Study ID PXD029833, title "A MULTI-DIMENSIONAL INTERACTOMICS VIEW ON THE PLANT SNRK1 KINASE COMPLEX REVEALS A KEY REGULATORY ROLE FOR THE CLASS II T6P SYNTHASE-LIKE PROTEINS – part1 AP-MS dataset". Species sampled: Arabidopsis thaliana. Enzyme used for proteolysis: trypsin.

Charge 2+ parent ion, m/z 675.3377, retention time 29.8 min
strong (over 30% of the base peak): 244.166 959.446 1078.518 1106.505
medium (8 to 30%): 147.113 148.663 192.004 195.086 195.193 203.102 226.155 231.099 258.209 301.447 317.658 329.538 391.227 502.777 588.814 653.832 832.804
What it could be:
1. TEDTLRENFPK	0.99
Formula: C58H92N16O21
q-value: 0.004
Order not shown by the fragments: T1-E2, T4-R6, E7-N8
Ions assigned: y1 at 147.113, y2 at 244.166, y3 at 391.227, y5^2 at 317.658, y8^2 at 502.777, b2 at 231.099, b8 at 959.446, b9 at 1106.505, y2-H2O at 226.155, a2 at 203.102, a9 at 1078.518